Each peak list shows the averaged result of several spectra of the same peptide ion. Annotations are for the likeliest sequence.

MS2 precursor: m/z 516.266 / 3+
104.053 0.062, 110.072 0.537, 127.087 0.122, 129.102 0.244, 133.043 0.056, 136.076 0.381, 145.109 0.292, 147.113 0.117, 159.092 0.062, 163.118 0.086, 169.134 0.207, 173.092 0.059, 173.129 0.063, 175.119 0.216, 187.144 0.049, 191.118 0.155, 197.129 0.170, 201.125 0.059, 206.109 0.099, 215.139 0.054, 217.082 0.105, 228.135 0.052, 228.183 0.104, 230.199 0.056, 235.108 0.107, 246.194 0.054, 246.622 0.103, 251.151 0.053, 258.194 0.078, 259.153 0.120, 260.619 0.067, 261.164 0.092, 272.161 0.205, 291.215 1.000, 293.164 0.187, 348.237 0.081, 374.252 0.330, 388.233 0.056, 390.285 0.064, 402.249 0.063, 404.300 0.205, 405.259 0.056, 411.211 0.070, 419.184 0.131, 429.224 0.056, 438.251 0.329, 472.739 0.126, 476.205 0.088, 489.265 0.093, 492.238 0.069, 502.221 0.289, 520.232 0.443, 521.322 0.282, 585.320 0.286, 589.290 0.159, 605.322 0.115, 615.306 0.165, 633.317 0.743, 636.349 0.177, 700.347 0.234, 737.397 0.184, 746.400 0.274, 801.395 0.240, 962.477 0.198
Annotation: 291.22 is y1, 438.25 is y2, 585.32 is y3, 293.16 is y3++, 700.35 is y4, 801.40 is y5, 259.15 is b1, 419.18 is b2, 520.23 is b3, 633.32 is b4, 746.40 is b5, 962.48 is b7, 374.25 is y2-CH4SO, 521.32 is y3-CH4SO, 261.16 is y3-CH4SO++, 636.35 is y4-CH4SO, 737.40 is y5-CH4SO, 502.22 is b3-H2O, 615.31 is b4-H2O, 492.24 is a3, 605.32 is a4, 187.14 is int. TL-CO, 197.13 is int. TL-H2O, 215.14 is int. TL, 217.08 is int. TD, 104.05 is imm(M), 133.04 is imm(C(cam)), 145.11 is intact tag
First choice: [iTRAQ4plex]-NC[Carbamidomethyl]TLLTDFM[Oxidation]K[iTRAQ4plex] (prob. 99%)
Formula: C61[13C]6H111N15[15N]2O20S2
Calculated monoisotopic mass: 1545.7775 Da
Bond coverage: 9 of 9
Protein: High molecular weight rhoptry protein 2 (RhopH2, C0H571)
Species: Plasmodium falciparum
Residues the ladder does not order: none

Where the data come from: The analysed material came from Plasmodium falciparum. Precursor fragmentation: HCD.